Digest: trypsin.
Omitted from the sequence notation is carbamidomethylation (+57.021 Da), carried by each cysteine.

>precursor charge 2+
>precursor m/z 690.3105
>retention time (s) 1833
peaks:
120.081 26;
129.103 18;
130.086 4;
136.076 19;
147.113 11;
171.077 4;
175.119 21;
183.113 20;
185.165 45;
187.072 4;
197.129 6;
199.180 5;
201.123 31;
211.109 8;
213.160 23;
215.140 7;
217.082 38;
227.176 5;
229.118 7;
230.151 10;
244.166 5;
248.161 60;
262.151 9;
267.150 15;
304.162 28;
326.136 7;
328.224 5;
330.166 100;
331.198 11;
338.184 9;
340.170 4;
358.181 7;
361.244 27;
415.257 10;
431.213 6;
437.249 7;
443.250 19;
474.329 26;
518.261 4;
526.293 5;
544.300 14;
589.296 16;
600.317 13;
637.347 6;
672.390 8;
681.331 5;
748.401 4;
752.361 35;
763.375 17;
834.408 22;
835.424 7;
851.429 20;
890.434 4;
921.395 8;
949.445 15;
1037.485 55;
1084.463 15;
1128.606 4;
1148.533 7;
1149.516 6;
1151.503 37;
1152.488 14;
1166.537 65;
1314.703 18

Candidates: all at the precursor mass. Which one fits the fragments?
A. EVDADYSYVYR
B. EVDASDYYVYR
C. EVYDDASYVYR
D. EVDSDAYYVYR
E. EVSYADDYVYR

Candidate D. Matched b and y ions per candidate: 6 for A, 7 for B, 6 for C, 9 for D and 6 for E.

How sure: 99%
Peaks accounted for: 1151.503: y9; 201.123: a2; 834.408: y6; 175.119: y1; 136.076: imm(Y); 763.375: y5; 949.445: y7; 600.317: y4; 338.184: y2; 211.109: b2-H2O; 326.136: b3-H2O; 229.118: b2; 437.249: y3
Likely also present: LVEGEVYAVDER (2+), giving 213.160: b2; 304.162: y2; 589.296: y5; 752.361: y6; 851.429: y7; 1037.485: y9; 1166.537: y10